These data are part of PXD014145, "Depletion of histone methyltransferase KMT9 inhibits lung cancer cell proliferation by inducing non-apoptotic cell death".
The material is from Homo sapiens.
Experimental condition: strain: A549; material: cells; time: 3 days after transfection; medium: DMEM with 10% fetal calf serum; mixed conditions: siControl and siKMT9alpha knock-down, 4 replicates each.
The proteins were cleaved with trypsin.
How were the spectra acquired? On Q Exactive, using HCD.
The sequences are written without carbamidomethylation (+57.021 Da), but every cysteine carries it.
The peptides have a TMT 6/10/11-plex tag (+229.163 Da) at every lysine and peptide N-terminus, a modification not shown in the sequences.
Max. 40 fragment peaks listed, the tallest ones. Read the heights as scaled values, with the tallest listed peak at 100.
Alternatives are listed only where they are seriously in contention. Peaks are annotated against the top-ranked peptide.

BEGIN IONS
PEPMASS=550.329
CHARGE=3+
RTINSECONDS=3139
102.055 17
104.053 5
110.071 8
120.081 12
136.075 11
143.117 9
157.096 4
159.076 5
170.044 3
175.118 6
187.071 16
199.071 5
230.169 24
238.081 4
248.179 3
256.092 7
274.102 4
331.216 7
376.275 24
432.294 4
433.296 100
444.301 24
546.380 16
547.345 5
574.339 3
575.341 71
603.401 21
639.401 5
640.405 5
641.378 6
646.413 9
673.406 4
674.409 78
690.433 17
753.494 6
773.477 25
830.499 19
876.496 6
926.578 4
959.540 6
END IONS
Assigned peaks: 376.28 = y1 +K, 433.30 = y2 +G, 546.38 = y3 +L, 603.40 = y4 +G, 690.43 = y5 +S, 876.50 = y7 +GE, 331.22 = b1 +T, 444.30 = b2 +L, 575.34 = b3 +M, 674.41 = b4 +V, 773.48 = b5 +V, 830.50 = b6 +G, 959.54 = b7 +E, 673.41 = y5-17, 547.35 = a3, 646.41 = a4, 157.10 = int(VG), 159.08 = int(GE-28), 187.07 = int(GE), 256.09 = int(GES-18), 274.10 = int(GES), 102.06 = E immonium, 104.05 = M immonium, 230.17 = cleaved tag
ID: TLMVVGESGLGK
Reliability: 99%
Backbone bonds with an ion: 11 of 11
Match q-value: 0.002
Precursor neutral mass: 1647.965 Da